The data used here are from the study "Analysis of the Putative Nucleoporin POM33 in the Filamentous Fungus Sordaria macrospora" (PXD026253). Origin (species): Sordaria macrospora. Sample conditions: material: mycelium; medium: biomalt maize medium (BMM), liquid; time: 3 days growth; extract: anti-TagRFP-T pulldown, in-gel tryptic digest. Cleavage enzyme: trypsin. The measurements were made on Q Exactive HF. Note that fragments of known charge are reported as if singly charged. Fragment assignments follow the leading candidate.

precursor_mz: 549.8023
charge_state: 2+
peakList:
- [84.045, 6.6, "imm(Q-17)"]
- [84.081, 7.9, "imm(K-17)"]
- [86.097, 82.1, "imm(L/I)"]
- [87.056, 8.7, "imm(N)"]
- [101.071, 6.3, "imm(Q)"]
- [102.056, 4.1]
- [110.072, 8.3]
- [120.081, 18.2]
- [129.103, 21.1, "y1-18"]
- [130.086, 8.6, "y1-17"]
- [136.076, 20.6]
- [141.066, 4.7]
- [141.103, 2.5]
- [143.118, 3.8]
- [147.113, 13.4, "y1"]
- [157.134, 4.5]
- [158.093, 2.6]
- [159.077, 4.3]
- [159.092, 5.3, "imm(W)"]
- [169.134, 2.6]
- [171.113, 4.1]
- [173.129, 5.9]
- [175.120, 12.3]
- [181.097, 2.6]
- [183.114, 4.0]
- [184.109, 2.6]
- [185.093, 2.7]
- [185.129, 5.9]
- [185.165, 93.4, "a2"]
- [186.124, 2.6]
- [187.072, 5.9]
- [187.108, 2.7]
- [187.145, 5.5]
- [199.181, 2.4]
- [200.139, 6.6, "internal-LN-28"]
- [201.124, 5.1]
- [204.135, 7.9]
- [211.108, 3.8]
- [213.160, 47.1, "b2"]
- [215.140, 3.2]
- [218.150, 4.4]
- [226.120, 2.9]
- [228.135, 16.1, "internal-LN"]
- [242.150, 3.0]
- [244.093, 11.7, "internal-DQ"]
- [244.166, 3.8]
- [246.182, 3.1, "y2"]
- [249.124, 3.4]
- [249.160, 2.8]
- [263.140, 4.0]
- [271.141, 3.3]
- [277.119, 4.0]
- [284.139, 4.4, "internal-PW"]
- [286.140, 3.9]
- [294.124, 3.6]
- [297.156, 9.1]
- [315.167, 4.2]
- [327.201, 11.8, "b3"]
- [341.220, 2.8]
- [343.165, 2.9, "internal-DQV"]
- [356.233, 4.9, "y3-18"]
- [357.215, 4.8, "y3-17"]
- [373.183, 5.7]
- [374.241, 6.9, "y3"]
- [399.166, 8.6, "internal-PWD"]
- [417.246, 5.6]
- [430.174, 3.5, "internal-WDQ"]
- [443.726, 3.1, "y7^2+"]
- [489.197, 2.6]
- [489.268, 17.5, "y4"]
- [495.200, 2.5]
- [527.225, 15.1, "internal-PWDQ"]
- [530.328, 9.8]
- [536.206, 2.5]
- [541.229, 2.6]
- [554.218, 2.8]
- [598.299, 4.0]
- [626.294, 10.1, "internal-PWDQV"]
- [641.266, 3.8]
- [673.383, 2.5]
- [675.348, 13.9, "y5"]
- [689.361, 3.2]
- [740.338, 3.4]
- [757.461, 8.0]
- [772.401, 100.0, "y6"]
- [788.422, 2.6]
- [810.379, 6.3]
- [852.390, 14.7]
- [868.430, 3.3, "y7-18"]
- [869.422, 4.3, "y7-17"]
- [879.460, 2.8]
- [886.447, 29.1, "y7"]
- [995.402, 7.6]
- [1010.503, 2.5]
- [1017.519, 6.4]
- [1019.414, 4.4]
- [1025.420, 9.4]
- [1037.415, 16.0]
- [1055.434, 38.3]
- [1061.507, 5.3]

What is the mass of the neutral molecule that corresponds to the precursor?
Using (m/z − 1.00728) × 2, the mass is 1097.590 Da.

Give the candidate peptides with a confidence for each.
VLNPWDQVK
Match probability: 99%